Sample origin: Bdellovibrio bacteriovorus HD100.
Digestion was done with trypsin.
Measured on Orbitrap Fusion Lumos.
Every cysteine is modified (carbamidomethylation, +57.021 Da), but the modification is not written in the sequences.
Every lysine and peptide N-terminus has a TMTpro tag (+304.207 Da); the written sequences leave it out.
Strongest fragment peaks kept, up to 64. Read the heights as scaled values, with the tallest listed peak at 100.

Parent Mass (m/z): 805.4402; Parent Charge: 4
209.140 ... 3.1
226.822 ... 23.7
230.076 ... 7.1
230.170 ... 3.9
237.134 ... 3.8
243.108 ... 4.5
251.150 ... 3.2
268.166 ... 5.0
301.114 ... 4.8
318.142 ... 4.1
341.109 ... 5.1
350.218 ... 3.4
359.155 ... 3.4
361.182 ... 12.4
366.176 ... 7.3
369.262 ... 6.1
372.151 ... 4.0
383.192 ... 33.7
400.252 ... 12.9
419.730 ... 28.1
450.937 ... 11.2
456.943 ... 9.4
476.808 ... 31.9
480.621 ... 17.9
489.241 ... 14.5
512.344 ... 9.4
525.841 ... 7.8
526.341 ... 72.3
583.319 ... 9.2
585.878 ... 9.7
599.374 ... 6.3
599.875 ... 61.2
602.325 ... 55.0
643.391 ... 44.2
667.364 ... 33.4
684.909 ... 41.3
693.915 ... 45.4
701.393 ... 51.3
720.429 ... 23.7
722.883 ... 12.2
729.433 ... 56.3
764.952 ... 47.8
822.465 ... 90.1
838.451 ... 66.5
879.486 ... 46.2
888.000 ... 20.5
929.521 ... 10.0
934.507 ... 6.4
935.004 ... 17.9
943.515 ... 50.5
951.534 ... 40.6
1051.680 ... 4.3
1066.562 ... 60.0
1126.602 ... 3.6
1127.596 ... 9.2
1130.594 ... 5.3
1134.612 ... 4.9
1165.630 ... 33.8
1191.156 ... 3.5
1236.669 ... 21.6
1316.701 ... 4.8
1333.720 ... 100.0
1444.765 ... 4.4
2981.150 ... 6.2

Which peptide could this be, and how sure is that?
{"KSQVFSTAADNQPAVDIHVLQGER": "near certain"}

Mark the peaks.
209.140 [internal-HV-CO], 230.076 [internal-DN], 237.134 [internal-HV], 243.108 [internal-NQ], 251.150 [internal-IH], 268.166 [internal-PAV], 301.114 [internal-ADN], 350.218 [internal-IHV], 359.155 [internal-TAAD], 361.182 [y3], 366.176 [internal-DIH], 369.262 [b1 2+], 372.151 [internal-AADN], 383.192 [internal-PAVD], 419.730 [y7 2+], 476.808 [b3 2+], 489.241 [y4], 526.341 [b4 2+], 583.319 [y10 2+], 599.875 [b5 2+], 602.325 [y5], 643.391 [b6 2+], 667.364 [y12 2+], 684.909 [b7-H2O 2+], 693.915 [b7 2+], 701.393 [y6], 720.429 [b8-H2O 2+], 722.883 [y13-NH3 2+], 729.433 [b8 2+], 764.952 [b9 2+], 822.465 [b10 2+], 838.451 [y7], 879.486 [b11 2+], 934.507 [y8-NH3], 935.004 [b12-NH3 2+], 943.515 [b12 2+], 951.534 [y8], 1051.680 [b4], 1066.562 [y9], 1134.612 [b16 2+], 1165.630 [y10], 1191.156 [b17 2+], 1236.669 [y11], 1316.701 [y12-NH3], 1333.720 [y12], 1444.765 [y13-NH3]

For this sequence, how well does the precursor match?
Since the calculated m/z is 805.4408, the error works out to -0.7 ppm.

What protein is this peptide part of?
Chaperone protein DnaK (dnaK, Q6MNF8), residues 414 to 437.

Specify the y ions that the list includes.
y3, y4, y5, y6, y7, y8, y9, y10, y11 and y12.

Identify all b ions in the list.
b1, b3, b4, b5, b6, b7, b8, b9, b10, b11, b12, b16 and b17.